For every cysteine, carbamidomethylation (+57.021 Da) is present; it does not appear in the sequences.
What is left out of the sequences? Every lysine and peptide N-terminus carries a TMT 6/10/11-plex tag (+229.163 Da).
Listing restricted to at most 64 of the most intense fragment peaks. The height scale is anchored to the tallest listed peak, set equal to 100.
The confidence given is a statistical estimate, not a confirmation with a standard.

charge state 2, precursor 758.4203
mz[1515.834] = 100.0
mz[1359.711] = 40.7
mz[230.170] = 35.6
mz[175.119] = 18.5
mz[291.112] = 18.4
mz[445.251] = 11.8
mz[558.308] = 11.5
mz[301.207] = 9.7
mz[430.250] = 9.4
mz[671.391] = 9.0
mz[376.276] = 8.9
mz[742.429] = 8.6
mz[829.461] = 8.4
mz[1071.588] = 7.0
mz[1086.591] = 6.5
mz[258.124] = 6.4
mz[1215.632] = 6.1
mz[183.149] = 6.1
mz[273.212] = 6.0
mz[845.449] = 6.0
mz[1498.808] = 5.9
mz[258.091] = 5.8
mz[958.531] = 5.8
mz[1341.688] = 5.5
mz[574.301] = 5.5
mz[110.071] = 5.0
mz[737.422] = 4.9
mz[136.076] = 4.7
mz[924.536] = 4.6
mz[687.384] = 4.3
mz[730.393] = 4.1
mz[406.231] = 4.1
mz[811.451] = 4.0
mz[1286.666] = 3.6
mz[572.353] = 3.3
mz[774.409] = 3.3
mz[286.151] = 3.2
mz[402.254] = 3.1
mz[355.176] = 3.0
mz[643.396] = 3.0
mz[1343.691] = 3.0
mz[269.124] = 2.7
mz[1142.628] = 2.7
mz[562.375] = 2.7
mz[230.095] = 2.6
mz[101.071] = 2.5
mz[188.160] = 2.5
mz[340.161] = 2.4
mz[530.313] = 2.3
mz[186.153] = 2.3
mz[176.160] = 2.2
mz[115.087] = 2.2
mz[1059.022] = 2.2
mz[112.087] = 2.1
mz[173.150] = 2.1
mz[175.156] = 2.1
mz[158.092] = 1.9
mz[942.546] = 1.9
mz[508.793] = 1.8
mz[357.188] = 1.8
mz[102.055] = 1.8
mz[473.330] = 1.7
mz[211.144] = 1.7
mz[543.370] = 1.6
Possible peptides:
1) AEQLASLEAAQR (0.99)
Mods: only the fixed ones
Precursor mass error: +0.3 ppm
Bond coverage: 10 of 11
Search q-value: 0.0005
Neutral mass: 1514.826 Da
Residues whose order the peaks leave open: A10-Q11
What each peak is:
mz[1515.834] = 100.0 "parent"
mz[1359.711] = 40.7 "?"
mz[230.170] = 35.6 "cleaved tag"
mz[175.119] = 18.5 "y1"
mz[291.112] = 18.4 "?"
mz[445.251] = 11.8 "y4"
mz[558.308] = 11.5 "b3"
mz[301.207] = 9.7 "b1"
mz[430.250] = 9.4 "b2"
mz[671.391] = 9.0 "b4"
mz[376.276] = 8.9 "?"
mz[742.429] = 8.6 "b5"
mz[829.461] = 8.4 "b6"
mz[1071.588] = 7.0 "b8"
mz[1086.591] = 6.5 "y10"
mz[258.124] = 6.4 "?"
mz[1215.632] = 6.1 "y11"
mz[183.149] = 6.1 "?"
mz[273.212] = 6.0 "a1"
mz[845.449] = 6.0 "y8"
mz[1498.808] = 5.9 "?"
mz[258.091] = 5.8 "?"
mz[958.531] = 5.8 "y9"
mz[1341.688] = 5.5 "?"
mz[574.301] = 5.5 "?"
mz[110.071] = 5.0 "?"
mz[737.422] = 4.9 "?"
mz[136.076] = 4.7 "?"
mz[924.536] = 4.6 "b7-H2O"
mz[687.384] = 4.3 "y6"
mz[730.393] = 4.1 "?"
mz[406.231] = 4.1 "?"
mz[811.451] = 4.0 "b6-H2O"
mz[1286.666] = 3.6 "?"
mz[572.353] = 3.3 "?"
mz[774.409] = 3.3 "y7"
mz[286.151] = 3.2 "y2-NH3"
mz[402.254] = 3.1 "a2"
mz[355.176] = 3.0 "?"
mz[643.396] = 3.0 "a4"
mz[1343.691] = 3.0 "?"
mz[269.124] = 2.7 "?"
mz[1142.628] = 2.7 "b9"
mz[562.375] = 2.7 "?"
mz[230.095] = 2.6 "?"
mz[101.071] = 2.5 "imm(Q)"
mz[188.160] = 2.5 "?"
mz[340.161] = 2.4 "?"
mz[530.313] = 2.3 "a3"
mz[186.153] = 2.3 "?"
mz[176.160] = 2.2 "?"
mz[115.087] = 2.2 "?"
mz[1059.022] = 2.2 "?"
mz[112.087] = 2.1 "imm(R-NH3)"
mz[173.150] = 2.1 "?"
mz[175.156] = 2.1 "?"
mz[158.092] = 1.9 "y1-NH3"
mz[942.546] = 1.9 "b7"
mz[508.793] = 1.8 "?"
mz[357.188] = 1.8 "y3-NH3"
mz[102.055] = 1.8 "imm(E)"
mz[473.330] = 1.7 "?"
mz[211.144] = 1.7 "?"
mz[543.370] = 1.6 "?"

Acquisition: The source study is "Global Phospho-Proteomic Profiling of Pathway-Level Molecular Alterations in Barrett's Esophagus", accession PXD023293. Source species: Homo sapiens. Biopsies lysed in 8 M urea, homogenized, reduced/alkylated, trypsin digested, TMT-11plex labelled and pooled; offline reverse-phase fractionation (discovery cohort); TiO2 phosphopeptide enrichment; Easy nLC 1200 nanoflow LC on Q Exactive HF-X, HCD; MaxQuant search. The sample: material: esophageal biopsy; multiplexed: Barrett's esophagus, paired adjacent normal and non-Barrett's control biopsies. Proteolysis: trypsin. The instrument used was Q Exactive HF-X. Charge deconvolution was applied to those fragments whose charge was readable.